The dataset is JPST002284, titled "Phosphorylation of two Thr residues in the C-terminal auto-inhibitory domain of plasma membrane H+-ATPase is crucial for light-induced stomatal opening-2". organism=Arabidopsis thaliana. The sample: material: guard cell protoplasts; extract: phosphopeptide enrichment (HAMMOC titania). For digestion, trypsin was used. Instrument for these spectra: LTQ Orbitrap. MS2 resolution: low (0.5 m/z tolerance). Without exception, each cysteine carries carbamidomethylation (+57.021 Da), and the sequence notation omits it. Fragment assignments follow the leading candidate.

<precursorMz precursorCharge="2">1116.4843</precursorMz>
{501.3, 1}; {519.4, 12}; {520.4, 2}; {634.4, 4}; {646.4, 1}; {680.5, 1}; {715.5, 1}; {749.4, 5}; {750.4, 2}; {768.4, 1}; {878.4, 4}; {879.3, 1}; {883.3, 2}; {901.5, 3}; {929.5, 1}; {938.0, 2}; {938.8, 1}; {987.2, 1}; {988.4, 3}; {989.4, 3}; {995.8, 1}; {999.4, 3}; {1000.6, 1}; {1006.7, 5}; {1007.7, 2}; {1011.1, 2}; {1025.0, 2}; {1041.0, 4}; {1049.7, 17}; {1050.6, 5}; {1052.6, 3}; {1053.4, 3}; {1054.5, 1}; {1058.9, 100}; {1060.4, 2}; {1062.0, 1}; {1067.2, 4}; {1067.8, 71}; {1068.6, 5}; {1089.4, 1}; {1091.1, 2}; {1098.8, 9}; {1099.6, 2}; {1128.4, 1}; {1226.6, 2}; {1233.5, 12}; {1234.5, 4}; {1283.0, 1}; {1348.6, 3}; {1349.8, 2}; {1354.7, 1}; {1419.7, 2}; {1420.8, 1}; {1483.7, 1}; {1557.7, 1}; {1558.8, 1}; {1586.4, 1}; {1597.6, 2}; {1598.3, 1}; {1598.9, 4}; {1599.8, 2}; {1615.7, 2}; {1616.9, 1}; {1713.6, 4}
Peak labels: y5 519.4, y6 +D 634.4, y7 +D 749.4, y8 +E 878.4, y9 +Q 1006.7, y11 +NI 1233.5, y12 +D 1348.6, y13 +A 1419.7, b9 999.4, b14 1598.9, b15 +D 1713.6, y9-H2O 988.4, y9-NH3 989.4, y19-H3PO4(2+) 1011.1, b7-H3PO4 715.5, b9-H3PO4 901.5, precursor-H3PO4(2+) 1067.8, y5 isotope 520.4, y7 isotope 750.4, y8 isotope 879.3, y9 isotope 1007.7, y11 isotope 1234.5, y13 isotope 1420.8, b14 isotope 1599.8
Proposed sequence: LKTESSS[+79.9663]ADNIQEDDGSSLR (likely, 75%) or LKTES[+79.9663]SSADNIQEDDGSSLR (long shot, 10%) or LKTESS[+79.9663]SADNIQEDDGSSLR (long shot, 10%)
The site of the modification is ambiguous.
Precursor neutral mass: 2230.954 Da